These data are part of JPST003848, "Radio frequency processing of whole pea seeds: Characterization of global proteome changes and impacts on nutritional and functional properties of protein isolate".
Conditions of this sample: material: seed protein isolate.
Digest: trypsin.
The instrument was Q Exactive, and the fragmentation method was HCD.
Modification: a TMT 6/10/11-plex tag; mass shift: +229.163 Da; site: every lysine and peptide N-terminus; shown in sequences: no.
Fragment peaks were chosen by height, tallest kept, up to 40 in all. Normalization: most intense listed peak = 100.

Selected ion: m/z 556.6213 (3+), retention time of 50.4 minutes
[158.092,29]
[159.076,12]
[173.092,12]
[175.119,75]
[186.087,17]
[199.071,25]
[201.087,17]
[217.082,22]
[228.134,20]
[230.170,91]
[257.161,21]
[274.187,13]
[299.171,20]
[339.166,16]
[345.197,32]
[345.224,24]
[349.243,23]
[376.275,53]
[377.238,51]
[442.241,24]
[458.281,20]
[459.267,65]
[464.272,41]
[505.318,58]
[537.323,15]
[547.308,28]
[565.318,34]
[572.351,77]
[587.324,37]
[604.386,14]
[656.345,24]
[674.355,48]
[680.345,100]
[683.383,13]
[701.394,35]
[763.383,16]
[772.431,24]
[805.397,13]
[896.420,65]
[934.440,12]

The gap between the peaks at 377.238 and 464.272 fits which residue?
Observed difference: 87.034. Matching residue: serine (S). Residue mass: 87.032.

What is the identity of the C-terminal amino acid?
R (arginine).

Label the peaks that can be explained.
175.12 y1 +R, 274.19 y2 +V, 345.22 y3 +A, 459.27 y4 +N, 572.35 y5 +L, 701.39 y6 +E, 772.43 y7 +A, 377.24 b1 +F, 464.27 b2 +S, 565.32 b3 +T, 680.35 b4 +D, 896.42 b6 +TD, 158.09 y1-17, 257.16 y2-17, 442.24 y4-17, 683.38 y6-18, 547.31 b3-18, 763.38 b5-18, 349.24 a1, 537.32 a3, 173.09 AE-28 internal, 186.09 NA internal, 199.07 TD-18 internal, 201.09 AE internal, 217.08 TD internal, 228.13 LN internal, 299.17 LNA internal, 230.17 whole tag

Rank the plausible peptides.
FSTDTDAELNAVR
Assignment confidence: 0.99

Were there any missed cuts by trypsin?
Zero missed sites.

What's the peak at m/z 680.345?
m/z 680.345 = b4; the first 4 residues (FSTD), charge 1+.